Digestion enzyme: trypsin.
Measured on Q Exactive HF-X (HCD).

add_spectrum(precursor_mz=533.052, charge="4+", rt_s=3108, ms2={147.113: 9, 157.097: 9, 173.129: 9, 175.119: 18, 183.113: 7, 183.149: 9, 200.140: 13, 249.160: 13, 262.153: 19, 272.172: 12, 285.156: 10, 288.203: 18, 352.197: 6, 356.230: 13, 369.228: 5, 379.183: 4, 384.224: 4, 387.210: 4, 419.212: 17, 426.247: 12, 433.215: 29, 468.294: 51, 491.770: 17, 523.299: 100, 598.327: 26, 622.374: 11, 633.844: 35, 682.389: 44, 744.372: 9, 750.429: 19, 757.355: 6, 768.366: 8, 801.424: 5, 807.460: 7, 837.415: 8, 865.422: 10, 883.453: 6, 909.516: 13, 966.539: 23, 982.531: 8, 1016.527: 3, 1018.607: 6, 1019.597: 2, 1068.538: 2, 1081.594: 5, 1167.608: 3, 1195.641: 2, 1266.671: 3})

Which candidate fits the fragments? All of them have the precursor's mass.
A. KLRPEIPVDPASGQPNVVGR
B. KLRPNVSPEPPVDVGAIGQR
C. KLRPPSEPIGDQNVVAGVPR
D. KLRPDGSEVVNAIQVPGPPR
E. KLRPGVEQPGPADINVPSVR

D - KLRPDGSEVVNAIQVPGPPR.

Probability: 99%
Annotation: {"y1": 175.119, "y5^2+": 262.153, "y2": 272.172, "internal-VNA": 285.156, "y3-NH3": 352.197, "y3": 369.228, "internal-VVNA": 384.224, "y4": 426.247, "b9^2+": 491.770, "y5": 523.299, "b11^2+": 598.327, "y6": 622.374, "b12^2+": 633.844, "y7": 750.429, "b9": 982.531, "b10": 1081.594, "b11": 1195.641, "b12": 1266.671}